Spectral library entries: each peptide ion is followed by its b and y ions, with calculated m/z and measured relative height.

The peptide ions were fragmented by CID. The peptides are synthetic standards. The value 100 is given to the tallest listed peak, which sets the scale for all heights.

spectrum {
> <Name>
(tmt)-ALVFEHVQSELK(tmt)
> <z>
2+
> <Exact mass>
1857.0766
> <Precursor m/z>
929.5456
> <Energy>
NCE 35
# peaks
301.207;20% <b1>
376.276;30% <y1>
414.291;45% <b2>
463.768;4% <b6++>
489.360;31% <y2>
513.360;59% <b3>
535.314;3% <y7++>
577.332;5% <b8++>
599.835;3% <y8++>
618.402;14% <y3>
660.428;39% <b4>
673.369;5% <y9++>
685.369;4% <b10++>
705.434;43% <y4>
722.904;1% <y10++>
741.911;3% <b11++>
779.446;16% <y11++>
789.471;100% <b5>
833.493;46% <y5>
932.561;3% <y6>
1025.598;42% <b7>
1069.620;80% <y7>
1153.657;23% <b8>
1198.663;39% <y8>
1240.689;6% <b9>
1345.731;54% <y9>
1369.731;18% <b10>
1444.800;23% <y10>
1482.815;18% <b11>
1557.884;13% <y11>
}

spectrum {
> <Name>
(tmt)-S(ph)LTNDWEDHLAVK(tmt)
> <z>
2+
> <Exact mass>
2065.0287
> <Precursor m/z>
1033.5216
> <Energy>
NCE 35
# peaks
376.276;31% <y1>
397.169;2% <b1>
475.344;15% <y2>
546.381;18% <y3>
659.465;16% <y4>
671.354;1% <y9++>
704.293;1% <b9++>
725.343;7% <b4>
760.835;16% <b10++>
778.899;10% <y11++>
796.524;100% <y5>
835.441;4% <y12++>
840.370;39% <b5>
845.887;44% <b12++>
911.551;18% <y6>
1040.594;6% <y7>
1155.492;9% <b7>
1226.673;77% <y8>
1270.519;30% <b8>
1341.700;7% <y9>
1407.578;1% <b9>
1455.743;7% <y10>
1520.662;5% <b10>
1556.791;6% <y11>
1591.699;4% <b11>
1669.875;8% <y12>
1690.768;12% <b12>
}

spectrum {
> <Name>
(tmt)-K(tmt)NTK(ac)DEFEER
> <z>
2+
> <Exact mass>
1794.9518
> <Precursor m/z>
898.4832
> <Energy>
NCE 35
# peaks
304.162;14% <y2>
355.161;2% <y5++>
412.675;3% <y6++>
433.204;1% <y3>
544.329;22% <b5++>
580.273;19% <y4>
587.428;11% <b1>
608.851;7% <b6++>
682.385;6% <b7++>
701.471;7% <b2>
709.315;77% <y5>
746.906;16% <b8++>
802.519;5% <b3>
811.427;22% <b9++>
824.342;7% <y6>
972.624;6% <b4>
994.448;4% <y7>
1087.651;100% <b5>
1095.495;6% <y8>
1209.538;12% <y9>
1216.694;16% <b6>
1363.762;4% <b7>
1492.805;19% <b8>
1621.847;16% <b9>
}

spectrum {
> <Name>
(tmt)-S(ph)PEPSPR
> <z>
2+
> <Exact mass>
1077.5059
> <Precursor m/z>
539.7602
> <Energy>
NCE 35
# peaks
175.119;24% <y1>
228.632;6% <y4++>
272.172;27% <y2>
293.153;4% <y5++>
341.680;6% <y6++>
359.204;17% <y3>
397.169;48% <b1>
456.257;100% <y4>
494.221;32% <b2>
585.299;5% <y5>
623.264;48% <b3>
682.352;55% <y6>
720.317;7% <b4>
807.349;13% <b5>
904.401;22% <b6>
}